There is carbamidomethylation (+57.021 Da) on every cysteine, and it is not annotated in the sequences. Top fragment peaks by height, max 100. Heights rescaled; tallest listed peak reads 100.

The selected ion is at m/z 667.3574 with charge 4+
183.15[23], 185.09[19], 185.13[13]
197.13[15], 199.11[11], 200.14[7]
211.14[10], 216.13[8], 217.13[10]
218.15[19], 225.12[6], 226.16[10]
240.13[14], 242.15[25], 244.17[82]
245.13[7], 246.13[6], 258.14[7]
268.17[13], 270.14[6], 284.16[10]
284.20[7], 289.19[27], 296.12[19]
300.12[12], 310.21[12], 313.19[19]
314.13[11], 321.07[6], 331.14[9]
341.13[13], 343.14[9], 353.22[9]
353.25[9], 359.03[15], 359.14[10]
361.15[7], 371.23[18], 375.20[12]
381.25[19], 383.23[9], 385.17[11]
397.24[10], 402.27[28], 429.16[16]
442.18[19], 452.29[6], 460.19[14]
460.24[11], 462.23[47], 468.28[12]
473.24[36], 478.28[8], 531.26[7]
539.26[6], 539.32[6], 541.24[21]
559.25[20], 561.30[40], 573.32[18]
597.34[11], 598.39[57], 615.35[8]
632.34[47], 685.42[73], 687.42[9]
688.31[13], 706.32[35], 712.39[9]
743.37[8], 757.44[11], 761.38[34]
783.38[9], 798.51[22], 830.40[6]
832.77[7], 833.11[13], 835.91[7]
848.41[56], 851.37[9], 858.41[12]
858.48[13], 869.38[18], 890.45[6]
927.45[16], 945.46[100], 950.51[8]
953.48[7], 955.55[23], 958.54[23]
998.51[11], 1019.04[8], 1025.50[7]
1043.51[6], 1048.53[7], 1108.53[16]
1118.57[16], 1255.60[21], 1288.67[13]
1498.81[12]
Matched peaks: 218.15 is y2 +AK, 289.19 is y3 +A, 402.27 is y4 +L, 598.39 is y6 +PV, 685.42 is y7 +S, 798.51 is y8 +I, 958.54 is y9 +C, 1118.57 is y10 +C, 1288.67 is y12 +GL, 1498.81 is y14 +PI, 950.51 is y18^2, 1019.04 is y19^2 +H, 832.77 is y23^3, 284.20 is b3 +AVL, 953.48 is b9, 200.14 is y2-H2O, 833.11 is y23^3 isotope
Peptide matches:
1. AVLQAFHGESKPIGLCCISPVLAAK [0.99]
Modifications: only the fixed ones
Molecular formula: C119H196N32O33S2
Calculated monoisotopic mass: 2665.4084 Da
Error: -3.0 ppm
Share of listed intensity explained: 20%
Bond coverage: 15 of 24
Protein match: Zgc:162944 (zgc:162944, A0A8P4FWI3)
Protein's organism: Dicentrarchus labrax
Observed mass: 2665.400 Da
Order taken from the database: A1-V2, Q4-F6, G8-E9, S10-K11, P12-I13, G14-L15, P20-V21, A24-K25

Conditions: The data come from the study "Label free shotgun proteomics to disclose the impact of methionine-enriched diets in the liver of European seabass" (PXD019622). Organism(s): Dicentrarchus labrax. Experimental condition: material: liver; time: 85 days of feeding. The digest was prepared with trypsin. Acquisition was done on Q Exactive.